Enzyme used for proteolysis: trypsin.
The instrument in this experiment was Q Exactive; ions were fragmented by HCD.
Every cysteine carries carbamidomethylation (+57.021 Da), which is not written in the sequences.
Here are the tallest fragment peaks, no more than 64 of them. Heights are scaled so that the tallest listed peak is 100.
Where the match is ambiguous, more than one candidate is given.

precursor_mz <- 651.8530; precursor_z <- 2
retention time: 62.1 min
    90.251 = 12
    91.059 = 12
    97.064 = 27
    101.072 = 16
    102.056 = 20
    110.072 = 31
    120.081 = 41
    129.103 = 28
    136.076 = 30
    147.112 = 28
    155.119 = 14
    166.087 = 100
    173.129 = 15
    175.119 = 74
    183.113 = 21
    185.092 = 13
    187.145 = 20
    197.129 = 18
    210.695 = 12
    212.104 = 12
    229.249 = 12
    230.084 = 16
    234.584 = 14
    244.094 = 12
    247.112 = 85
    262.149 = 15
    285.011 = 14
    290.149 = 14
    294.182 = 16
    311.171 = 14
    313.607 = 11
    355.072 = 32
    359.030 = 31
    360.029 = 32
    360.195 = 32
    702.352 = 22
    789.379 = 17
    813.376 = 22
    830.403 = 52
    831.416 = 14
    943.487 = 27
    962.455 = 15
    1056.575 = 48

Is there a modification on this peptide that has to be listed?
Affirmative: oxidation on M2.

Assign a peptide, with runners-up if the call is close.
VM[+15.9949]LLQQGLNDR
Probability correct: 90%

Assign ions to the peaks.
101.072	imm. Q
175.119	y1
183.113	b2-CH4SO
247.112	b2
290.149	y2
360.195	b3
702.352	y6
813.376	y7-NH3
830.403	y7
943.487	y8
1056.575	y9

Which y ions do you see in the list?
y1, y2, y6, y7, y8 and y9.

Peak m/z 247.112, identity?
Peak m/z 247.112 -> b2: the first 2 residues (VM), charge 1+.